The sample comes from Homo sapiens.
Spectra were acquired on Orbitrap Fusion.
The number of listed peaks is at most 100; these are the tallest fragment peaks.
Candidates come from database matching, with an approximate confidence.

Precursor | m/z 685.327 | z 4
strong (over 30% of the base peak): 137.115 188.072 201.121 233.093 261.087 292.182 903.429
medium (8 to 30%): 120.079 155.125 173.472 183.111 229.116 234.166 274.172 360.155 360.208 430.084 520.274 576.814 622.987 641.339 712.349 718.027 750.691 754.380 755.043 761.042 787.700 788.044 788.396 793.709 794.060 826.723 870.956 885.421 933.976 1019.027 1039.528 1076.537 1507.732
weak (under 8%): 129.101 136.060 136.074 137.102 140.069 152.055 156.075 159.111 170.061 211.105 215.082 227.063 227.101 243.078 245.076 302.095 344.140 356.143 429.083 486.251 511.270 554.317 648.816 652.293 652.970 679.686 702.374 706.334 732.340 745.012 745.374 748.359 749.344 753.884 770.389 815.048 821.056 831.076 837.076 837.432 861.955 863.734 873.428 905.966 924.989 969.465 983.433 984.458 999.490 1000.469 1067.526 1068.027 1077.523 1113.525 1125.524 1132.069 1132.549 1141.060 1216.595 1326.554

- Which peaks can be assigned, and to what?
  261.087 [b2], 233.093 [a2], 137.115 [y1-H2O], 903.429 [y7], 201.121 [int. EV-CO], 292.182 [y2], 754.380 [y12++], 788.396 [y6], 933.976 [y16-H3PO4++], 229.116 [int. EV], 826.723 [y21+++], 870.956 [y14++], 1039.528 [y8], 576.814 [y9++], 274.172 [y2-H2O], 1076.537 [y19-H3PO4++], 520.274 [y8++], 712.349 [y18+++], 234.166 [int. PK(+8.01)], 750.691 [y19+++], 641.339 [y5], 155.125 [y1], 360.155 [b3], 1507.732 [y12], 120.079 [imm F], 793.709 [y20+++], 885.421 [y7-H2O], 1019.027 [y18-H3PO4++], 1141.060 [y20-H3PO4++], 1125.524 [y19++], 1068.027 [y18++], 302.095 [int. EDG], 136.074 [imm Y], 344.140 [int. VED], 211.105 [int. EV-H2O], 745.374 [y12-H2O++], 511.270 [y8-H2O++], 356.143 [int. PEE], 1000.469 [b18-H3PO4++], 245.076 [int. ED], 702.374 [int. PK(+8.01)PEEI], 227.063 [int. ED-H2O], 227.101 [int. PE], 243.078 [b2-H2O], 554.317 [y4], 861.955 [y14-H2O++], 770.389 [y6-H2O]

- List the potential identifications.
  MEVEDGLGS(+79.97)PK(+8.01)PEEIK(+8.01)DFSYVHK(+8.01)
Posterior probability: 99%

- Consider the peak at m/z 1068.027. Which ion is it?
  The ion observed at m/z 1068.027 is y18++. It represents the last 18 residues (GLGSPKPEEIKDFSYVHK), charge 2+.

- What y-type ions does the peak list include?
  y1, y2, y4, y5, y6, y7, y8, y9, y12, y14, y18, y19, y20 and y21.